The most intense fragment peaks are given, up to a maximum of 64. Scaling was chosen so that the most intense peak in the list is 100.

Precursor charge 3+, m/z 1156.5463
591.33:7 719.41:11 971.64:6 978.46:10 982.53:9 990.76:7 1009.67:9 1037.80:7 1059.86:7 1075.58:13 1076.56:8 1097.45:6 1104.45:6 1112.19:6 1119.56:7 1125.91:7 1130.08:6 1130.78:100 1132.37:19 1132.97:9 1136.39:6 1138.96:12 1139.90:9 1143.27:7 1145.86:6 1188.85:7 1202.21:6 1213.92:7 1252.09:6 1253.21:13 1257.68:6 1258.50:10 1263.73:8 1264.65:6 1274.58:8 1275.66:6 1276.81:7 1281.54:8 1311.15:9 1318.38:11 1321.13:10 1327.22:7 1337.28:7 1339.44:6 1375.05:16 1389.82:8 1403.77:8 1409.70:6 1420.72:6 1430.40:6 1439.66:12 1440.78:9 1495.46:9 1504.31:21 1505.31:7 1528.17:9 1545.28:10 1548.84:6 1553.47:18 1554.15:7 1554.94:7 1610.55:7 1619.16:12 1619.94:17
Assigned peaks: 591.33 y(5), 719.41 y(6), 1075.58 y(9), 1274.58 y(11), 1403.77 y(12), 1263.73 b(11), 982.53 b(17)^2, 1375.05 b(24)^2, 1439.66 b(25)^2, 1553.47 b(27)^2, 1619.16 b(28)^2, 1257.68 y(11)-NH3, 1076.56 y(9) M+1, 1264.65 b(11) M+1, 1275.66 y(11) M+1
Call: HVNIDSIENLQDDLEDLTEQANEIQEVMGR (probable, 90%)
PTMs: none; Formula: C143H231N41O57S; Calculated mass: 3466.6158 Da; Share of listed intensity explained: 23%; Bond coverage: 9 of 29; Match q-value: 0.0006; Neutral mass: 3466.617 Da; Residues the ladder does not order: H1-Q11, D12-L17, Q20-A21, N22-I24, E26-V27, G29-R30

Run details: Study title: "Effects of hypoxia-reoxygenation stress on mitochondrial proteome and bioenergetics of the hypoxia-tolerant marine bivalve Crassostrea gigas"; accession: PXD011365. The sample material stems from Magallana gigas. Recorded for this sample: material: gill mitochondria; extract: phosphoprotein-enriched mitochondrial proteins. Peptides were produced with trypsin as the protease. Low-resolution MS/MS; allow 0.5 m/z on fragment masses.